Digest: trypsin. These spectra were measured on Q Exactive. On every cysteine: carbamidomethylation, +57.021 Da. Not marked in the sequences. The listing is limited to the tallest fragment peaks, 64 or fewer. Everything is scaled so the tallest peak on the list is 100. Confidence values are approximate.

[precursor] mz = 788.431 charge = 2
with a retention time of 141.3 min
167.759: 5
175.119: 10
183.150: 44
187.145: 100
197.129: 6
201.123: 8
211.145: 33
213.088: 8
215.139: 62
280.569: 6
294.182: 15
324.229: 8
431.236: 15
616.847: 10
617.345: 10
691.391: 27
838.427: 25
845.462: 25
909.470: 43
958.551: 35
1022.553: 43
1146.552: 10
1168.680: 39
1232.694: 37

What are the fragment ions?
175.119 y1 +R
431.236 y3 +QQ
691.391 y5 +FI
838.427 y6 +M[+15.9949]
909.470 y7 +A
1022.553 y8 +L
1232.694 y10 +PI
616.847 y10++
215.139 b2 +TL
845.462 y7-CH4SO
958.551 y8-CH4SO
1168.680 y10-CH4SO
197.129 b2-H2O
187.145 a2
183.150 int(PI-CO)
211.145 int(PI)
324.229 int(PIL)
617.345 y10++ isotope

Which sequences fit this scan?
TLEPILAM[+15.9949]FIQQR
Probability: 99%
Could also be: nothing close